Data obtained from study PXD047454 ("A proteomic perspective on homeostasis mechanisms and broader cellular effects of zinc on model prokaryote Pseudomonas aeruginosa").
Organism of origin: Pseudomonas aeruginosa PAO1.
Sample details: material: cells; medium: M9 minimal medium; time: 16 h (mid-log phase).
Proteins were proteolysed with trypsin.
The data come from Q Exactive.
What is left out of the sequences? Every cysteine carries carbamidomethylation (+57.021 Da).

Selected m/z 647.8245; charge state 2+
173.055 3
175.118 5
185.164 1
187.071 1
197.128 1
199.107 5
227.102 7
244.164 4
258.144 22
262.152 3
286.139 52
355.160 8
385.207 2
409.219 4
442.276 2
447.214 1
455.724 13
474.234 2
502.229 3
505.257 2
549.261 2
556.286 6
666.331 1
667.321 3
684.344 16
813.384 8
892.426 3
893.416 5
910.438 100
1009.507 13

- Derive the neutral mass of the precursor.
  With 1.00728 as the proton mass, (m/z − 1.00728) × 2 = 1293.634 Da.

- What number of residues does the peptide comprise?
  Residues: 11.

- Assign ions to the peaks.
  * 175.118 = y1
* 262.152 = y2
* 409.219 = y3
* 556.286 = y4
* 684.344 = y5
* 813.384 = y6
* 910.438 = y7
* 455.724 = y7(2+)
* 1009.507 = y8
* 505.257 = y8(2+)
* 173.055 = b2
* 286.139 = b3
* 385.207 = b4
* 666.331 = y5-H2O
* 667.321 = y5-NH3
* 892.426 = y7-H2O
* 893.416 = y7-NH3
* 447.214 = y7-NH3(2+)
* 258.144 = a3
* 197.128 = internal VP
* 199.107 = internal PE-CO
* 227.102 = internal PE
* 355.160 = internal PEQ
* 502.229 = internal PEQF

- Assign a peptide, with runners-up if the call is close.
  DGIVPEQFFSR, 0.99

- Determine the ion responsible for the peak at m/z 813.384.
  You are looking at y6 at m/z 813.384, which corresponds to the last 6 residues (EQFFSR), charge 1+.

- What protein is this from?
  Solute-binding protein family 3/N-terminal domain-containing protein (PA3313, Q9HYT1), residues 206 to 216.

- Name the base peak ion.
  m/z: 910.438 | Ion: y7 | Description: the last 7 residues (PEQFFSR), charge 1+